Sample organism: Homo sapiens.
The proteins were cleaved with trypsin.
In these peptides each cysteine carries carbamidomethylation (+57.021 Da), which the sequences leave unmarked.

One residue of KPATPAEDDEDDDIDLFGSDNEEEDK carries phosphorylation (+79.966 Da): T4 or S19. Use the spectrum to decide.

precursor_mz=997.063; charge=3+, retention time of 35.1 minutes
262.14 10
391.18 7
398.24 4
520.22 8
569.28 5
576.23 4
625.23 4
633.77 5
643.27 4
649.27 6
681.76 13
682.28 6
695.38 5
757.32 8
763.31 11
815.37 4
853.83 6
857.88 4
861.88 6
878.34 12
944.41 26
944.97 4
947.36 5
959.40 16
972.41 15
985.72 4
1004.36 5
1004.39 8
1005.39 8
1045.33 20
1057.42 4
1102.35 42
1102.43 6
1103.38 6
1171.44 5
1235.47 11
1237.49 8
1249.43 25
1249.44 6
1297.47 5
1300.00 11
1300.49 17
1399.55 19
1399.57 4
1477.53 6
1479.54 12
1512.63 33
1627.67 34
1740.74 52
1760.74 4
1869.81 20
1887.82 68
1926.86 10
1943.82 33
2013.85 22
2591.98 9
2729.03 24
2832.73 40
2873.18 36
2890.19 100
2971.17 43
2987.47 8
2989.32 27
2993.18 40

The site that agrees with y9 at 1102.35, b16 at 1740.74 and b17 at 1887.82 is S19 and not T4. KPATPAEDDEDDDIDLFGS[Phospho]DNEEEDK, with S19 as the site.

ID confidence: confident, 99%
Fragment matches:
262.14 → y2
391.18 → y3
398.24 → b4
520.22 → y4
576.23 → y10-H3PO4^2
649.27 → y5
681.76 → y11^2
695.38 → b7
763.31 → y6
861.88 → b16-H2O^2
878.34 → y7
944.41 → b17^2
947.36 → y8-H3PO4
1004.39 → y9-H3PO4
1005.39 → y9-H3PO4 M+1
1045.33 → y8
1102.35 → y9
1235.47 → b22^2
1249.43 → y10
1300.00 → b23^2
1399.55 → b13
1477.53 → y12
1512.63 → b14
1627.67 → b15
1740.74 → b16
1869.81 → b17-H2O
1887.82 → b17
2013.85 → b19-H3PO4